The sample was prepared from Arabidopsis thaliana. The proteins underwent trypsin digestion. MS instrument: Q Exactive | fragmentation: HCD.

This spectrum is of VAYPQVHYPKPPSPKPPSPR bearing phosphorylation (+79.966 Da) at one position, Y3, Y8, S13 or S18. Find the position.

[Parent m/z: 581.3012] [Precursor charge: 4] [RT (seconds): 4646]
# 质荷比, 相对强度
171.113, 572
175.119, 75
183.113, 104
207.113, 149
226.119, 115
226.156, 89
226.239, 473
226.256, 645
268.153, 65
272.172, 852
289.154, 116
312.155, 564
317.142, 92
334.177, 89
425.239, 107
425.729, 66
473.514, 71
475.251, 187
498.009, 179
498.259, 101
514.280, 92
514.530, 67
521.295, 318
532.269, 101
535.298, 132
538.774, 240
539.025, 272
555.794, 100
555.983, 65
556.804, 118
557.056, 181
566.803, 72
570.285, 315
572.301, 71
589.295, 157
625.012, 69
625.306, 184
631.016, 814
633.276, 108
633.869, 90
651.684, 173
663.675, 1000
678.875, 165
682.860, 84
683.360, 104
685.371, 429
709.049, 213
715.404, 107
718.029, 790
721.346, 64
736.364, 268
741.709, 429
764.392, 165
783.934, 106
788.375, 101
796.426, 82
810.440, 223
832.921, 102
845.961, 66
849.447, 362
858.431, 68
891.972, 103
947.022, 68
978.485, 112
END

The site is S18: VAYPQVHYPKPPSPKPPS(+79.97)PR. The observation of y5^2 at 317.142, y5 at 633.276 and y7 at 858.431 is consistent with S18 and inconsistent with S13. There is a fit between y5^2 at 317.142, y10^2 at 570.285 and y5 at 633.276 and S18, and none between y5^2 at 317.142, y10^2 at 570.285 and y5 at 633.276 and Y8. Placement on S18 fits y10^2 at 570.285, y17^3 at 663.675 and y13^2 at 764.392; placement on Y3 does not.

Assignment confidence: near certain
Peak annotations: y1 at 175.119; y2 at 272.172; y5 at 633.276; y5^2 at 317.142; y7 at 858.431; y10^2 at 570.285; y12^2 at 682.860; y13^2 at 764.392; y14^2 at 832.921; y17^3 at 663.675; y17^4 at 498.009; y18^3 at 718.029; y18^4 at 538.774; y19^3 at 741.709; b2 at 171.113; b3 at 334.177; y5-H3PO4 at 535.298; y5-H3PO4^2 at 268.153; y10-H3PO4^2 at 521.295; y12-H3PO4^2 at 633.869; y13-H3PO4^2 at 715.404; y14-H3PO4^2 at 783.934; prec-H3PO4^4 at 556.804; internal-PQ at 226.119; internal-PK at 226.156; internal-PQVHY at 625.306; y17^4 13C at 498.259; y18^4 13C at 539.025; prec-H3PO4^4 13C at 557.056; y12^2 13C at 683.360